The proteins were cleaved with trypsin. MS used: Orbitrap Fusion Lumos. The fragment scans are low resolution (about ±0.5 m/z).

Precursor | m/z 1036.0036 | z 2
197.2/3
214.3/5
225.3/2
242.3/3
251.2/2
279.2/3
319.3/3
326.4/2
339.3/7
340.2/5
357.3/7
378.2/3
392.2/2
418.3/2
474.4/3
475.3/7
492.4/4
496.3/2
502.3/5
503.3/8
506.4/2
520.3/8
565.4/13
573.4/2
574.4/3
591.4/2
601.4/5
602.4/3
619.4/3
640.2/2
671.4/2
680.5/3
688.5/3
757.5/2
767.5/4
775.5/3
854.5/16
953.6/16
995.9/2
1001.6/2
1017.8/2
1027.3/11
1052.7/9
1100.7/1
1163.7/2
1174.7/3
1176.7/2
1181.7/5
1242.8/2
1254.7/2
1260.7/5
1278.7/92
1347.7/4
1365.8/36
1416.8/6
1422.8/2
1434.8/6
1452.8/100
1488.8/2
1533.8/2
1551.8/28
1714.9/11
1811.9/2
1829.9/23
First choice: QIDYVSSPEVVSSDFVGSR (prob. 99%)
PTMs: none; Chemical formula: C90H139N23O33; Error: +1.0 ppm; Intensity explained: 87%; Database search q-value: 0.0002; Observed mass: 2069.993 Da; Order taken from the database: Q1-I2, G17-R19
Assigned peaks: 1452.8: y14, 1278.7: y12, 1365.8: y13, 1551.8: y15, 1829.9: y17, 953.6: y9, 854.5: y8, 565.4: y5, 1714.9: y16, 1027.3: prec-H2O(2+), 1052.7: y10, 503.3: b4-NH3, 520.3: b4, 357.3: b3, 339.3: b3-H2O, 1434.8: y14-H2O, 214.3: a2, 502.3: b4-H2O, 601.4: b5-H2O, 1181.7: y11, 1260.7: y12-H2O, 767.5: y7, 492.4: a4, 1347.7: y13-H2O, 619.4: b5, 688.5: b6-H2O, 680.5: y6, 775.5: b7-H2O, 242.3: b2, 319.3: y3, 1811.9: y17-H2O, 1533.8: y15-H2O, 418.3: y4, 225.3: b2-NH3, 1001.6: b9-H2O, 1163.7: y11-H2O, 1488.8: b14-H2O, 1100.7: b10-H2O